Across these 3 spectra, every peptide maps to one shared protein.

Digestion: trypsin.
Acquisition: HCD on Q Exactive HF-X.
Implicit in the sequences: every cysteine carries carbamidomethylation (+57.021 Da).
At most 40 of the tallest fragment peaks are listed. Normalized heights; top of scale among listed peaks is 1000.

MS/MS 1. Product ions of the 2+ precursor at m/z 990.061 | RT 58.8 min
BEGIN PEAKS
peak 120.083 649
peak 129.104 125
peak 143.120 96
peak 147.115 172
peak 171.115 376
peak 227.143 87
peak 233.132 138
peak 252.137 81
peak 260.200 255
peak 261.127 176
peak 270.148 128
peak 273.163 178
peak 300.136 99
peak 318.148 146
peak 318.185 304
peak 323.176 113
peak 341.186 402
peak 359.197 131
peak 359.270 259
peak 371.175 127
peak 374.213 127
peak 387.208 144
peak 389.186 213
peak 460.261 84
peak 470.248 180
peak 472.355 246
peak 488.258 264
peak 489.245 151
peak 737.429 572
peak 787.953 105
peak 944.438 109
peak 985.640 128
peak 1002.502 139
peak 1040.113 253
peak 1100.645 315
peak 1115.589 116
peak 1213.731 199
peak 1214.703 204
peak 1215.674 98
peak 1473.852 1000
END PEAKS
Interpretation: VAFSTPYLDNSQAIIVLK - 0.99
Annotated peaks:
BEGIN PEAKS
peak 120.083 649 "imm. F"
peak 129.104 125 "y_1-H2O"
peak 143.120 96 "a_2"
peak 147.115 172 "y_1"
peak 171.115 376 "b_2"
peak 227.143 87 "unassigned"
peak 233.132 138 "int. PY-CO"
peak 252.137 81 "unassigned"
peak 260.200 255 "y_2"
peak 261.127 176 "int. PY"
peak 270.148 128 "unassigned"
peak 273.163 178 "unassigned"
peak 300.136 99 "unassigned"
peak 318.148 146 "unassigned"
peak 318.185 304 "b_3"
peak 323.176 113 "unassigned"
peak 341.186 402 "unassigned"
peak 359.197 131 "unassigned"
peak 359.270 259 "y_3"
peak 371.175 127 "unassigned"
peak 374.213 127 "int. PYL"
peak 387.208 144 "b_4-H2O"
peak 389.186 213 "unassigned"
peak 460.261 84 "unassigned"
peak 470.248 180 "unassigned"
peak 472.355 246 "y_4"
peak 488.258 264 "b_5-H2O"
peak 489.245 151 "unassigned"
peak 737.429 572 "y_13²⁺"
peak 787.953 105 "y_14²⁺"
peak 944.438 109 "unassigned"
peak 985.640 128 "unassigned"
peak 1002.502 139 "unassigned"
peak 1040.113 253 "unassigned"
peak 1100.645 315 "y_10"
peak 1115.589 116 "unassigned"
peak 1213.731 199 "y_11"
peak 1214.703 204 "unassigned"
peak 1215.674 98 "unassigned"
peak 1473.852 1000 "y_13"
END PEAKS

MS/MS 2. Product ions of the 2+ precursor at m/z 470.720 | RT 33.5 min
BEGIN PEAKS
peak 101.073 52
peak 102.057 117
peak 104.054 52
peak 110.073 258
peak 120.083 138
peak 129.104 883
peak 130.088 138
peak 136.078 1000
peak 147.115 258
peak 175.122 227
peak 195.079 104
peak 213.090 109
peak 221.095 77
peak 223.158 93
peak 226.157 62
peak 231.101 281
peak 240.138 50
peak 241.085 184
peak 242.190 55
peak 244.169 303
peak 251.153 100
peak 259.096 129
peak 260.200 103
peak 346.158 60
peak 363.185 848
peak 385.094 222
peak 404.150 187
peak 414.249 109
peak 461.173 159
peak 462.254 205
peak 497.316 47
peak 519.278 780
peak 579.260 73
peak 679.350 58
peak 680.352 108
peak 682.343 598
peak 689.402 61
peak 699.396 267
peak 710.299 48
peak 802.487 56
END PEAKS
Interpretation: EEYGVGMR - 0.99
Annotated peaks:
BEGIN PEAKS
peak 101.073 52 "unassigned"
peak 102.057 117 "a_1"
peak 104.054 52 "imm. M"
peak 110.073 258 "unassigned"
peak 120.083 138 "unassigned"
peak 129.104 883 "unassigned"
peak 130.088 138 "unassigned"
peak 136.078 1000 "imm. Y"
peak 147.115 258 "unassigned"
peak 175.122 227 "y_1"
peak 195.079 104 "unassigned"
peak 213.090 109 "unassigned"
peak 221.095 77 "int. YG"
peak 223.158 93 "unassigned"
peak 226.157 62 "unassigned"
peak 231.101 281 "a_2"
peak 240.138 50 "unassigned"
peak 241.085 184 "b_2-H2O"
peak 242.190 55 "unassigned"
peak 244.169 303 "unassigned"
peak 251.153 100 "unassigned"
peak 259.096 129 "b_2"
peak 260.200 103 "unassigned"
peak 346.158 60 "y_3-NH3"
peak 363.185 848 "y_3"
peak 385.094 222 "unassigned"
peak 404.150 187 "b_3-H2O"
peak 414.249 109 "unassigned"
peak 461.173 159 "b_4-H2O"
peak 462.254 205 "y_4"
peak 497.316 47 "unassigned"
peak 519.278 780 "y_5"
peak 579.260 73 "unassigned"
peak 679.350 58 "unassigned"
peak 680.352 108 "unassigned"
peak 682.343 598 "y_6"
peak 689.402 61 "unassigned"
peak 699.396 267 "unassigned"
peak 710.299 48 "unassigned"
peak 802.487 56 "unassigned"
END PEAKS

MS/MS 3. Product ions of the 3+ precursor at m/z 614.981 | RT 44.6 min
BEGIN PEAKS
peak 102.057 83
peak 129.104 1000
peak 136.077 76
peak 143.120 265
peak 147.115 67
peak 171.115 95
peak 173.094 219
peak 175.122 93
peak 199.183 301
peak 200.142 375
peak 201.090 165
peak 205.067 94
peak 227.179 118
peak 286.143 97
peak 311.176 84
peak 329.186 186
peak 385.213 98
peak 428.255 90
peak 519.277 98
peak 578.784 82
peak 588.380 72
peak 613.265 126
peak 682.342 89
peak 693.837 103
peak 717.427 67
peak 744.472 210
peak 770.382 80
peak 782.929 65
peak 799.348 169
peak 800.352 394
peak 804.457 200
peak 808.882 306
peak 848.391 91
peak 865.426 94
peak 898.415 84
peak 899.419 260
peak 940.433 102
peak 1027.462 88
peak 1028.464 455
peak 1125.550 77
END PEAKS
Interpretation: ILTENFGKEEYGVGMR - 0.99
Annotated peaks:
BEGIN PEAKS
peak 102.057 83 "imm. E"
peak 129.104 1000 "unassigned"
peak 136.077 76 "imm. Y"
peak 143.120 265 "unassigned"
peak 147.115 67 "unassigned"
peak 171.115 95 "unassigned"
peak 173.094 219 "unassigned"
peak 175.122 93 "y_1"
peak 199.183 301 "a_2"
peak 200.142 375 "unassigned"
peak 201.090 165 "unassigned"
peak 205.067 94 "unassigned"
peak 227.179 118 "b_2"
peak 286.143 97 "unassigned"
peak 311.176 84 "unassigned"
peak 329.186 186 "unassigned"
peak 385.213 98 "unassigned"
peak 428.255 90 "unassigned"
peak 519.277 98 "y_5"
peak 578.784 82 "unassigned"
peak 588.380 72 "unassigned"
peak 613.265 126 "unassigned"
peak 682.342 89 "y_6"
peak 693.837 103 "y_12²⁺"
peak 717.427 67 "unassigned"
peak 744.472 210 "unassigned"
peak 770.382 80 "unassigned"
peak 782.929 65 "unassigned"
peak 799.348 169 "unassigned"
peak 800.352 394 "unassigned"
peak 804.457 200 "unassigned"
peak 808.882 306 "y_14²⁺"
peak 848.391 91 "unassigned"
peak 865.426 94 "y_15²⁺"
peak 898.415 84 "unassigned"
peak 899.419 260 "unassigned"
peak 940.433 102 "y_8"
peak 1027.462 88 "unassigned"
peak 1028.464 455 "unassigned"
peak 1125.550 77 "y_10"
END PEAKS
Likely also present: AKEVWFMCR, 2+, precursor 613.80. Ions: 200.142 (b_2), 329.186 (b_3), 428.255 (b_4), 613.265 (y_4), 799.348 (y_5), 898.415 (y_6), 1027.462 (y_7)

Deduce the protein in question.
Amino acid ABC transporter substrate-binding protein (RAK27_16340, A0AAW9JXA4, Carnobacterium maltaromaticum).

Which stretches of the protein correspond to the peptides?
VAFSTPYLDNSQAIIVLK (121-138), ILTENFGKEEYGVGMR (223-238), EEYGVGMR (231-238).

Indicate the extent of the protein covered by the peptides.
Together they cover 34 out of 273 residues (12%).